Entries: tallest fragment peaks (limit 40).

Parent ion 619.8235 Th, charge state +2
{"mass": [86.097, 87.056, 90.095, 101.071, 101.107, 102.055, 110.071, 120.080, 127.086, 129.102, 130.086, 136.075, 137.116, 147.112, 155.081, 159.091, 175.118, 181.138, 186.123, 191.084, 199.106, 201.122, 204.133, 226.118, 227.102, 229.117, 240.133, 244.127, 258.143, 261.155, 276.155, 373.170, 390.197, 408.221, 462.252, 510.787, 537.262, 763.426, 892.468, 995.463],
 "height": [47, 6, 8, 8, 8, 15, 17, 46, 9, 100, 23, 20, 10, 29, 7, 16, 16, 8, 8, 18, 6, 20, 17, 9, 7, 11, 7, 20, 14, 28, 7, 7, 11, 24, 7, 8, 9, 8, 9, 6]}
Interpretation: M(ox)AKEELLFGGK - 0.99
Formula: C55H91N13O17S; Taxon: Homo sapiens; Order taken from the database: M1-A2, E5-L7
Identified fragments: 129.102 y1-H2O | 86.097 imm L/I | 120.080 imm F | 147.112 y1 | 261.155 y3 | 408.221 y4 | 130.086 y1-NH3 | 244.127 y3-NH3 | 191.084 a2 | 204.133 y2 | 102.055 imm E | 258.143 internal-KE | 892.468 y8 | 101.107 imm K | 186.123 y2-H2O | 763.426 y7 | 510.787 y9^2+ | 155.081 b2-CH4SO | 240.133 internal-KE-H2O

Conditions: The sample was taken from Homo sapiens. Sample details: strain: HEK293; material: NOX4 co-immunoprecipitate from cell lysate; treatment: bait: anti-NOX4 antibody; mixed: NOX4 overexpressing versus control HEK293 cells; fraction: gel slice 07. Digest: trypsin. Fragmentation: HCD.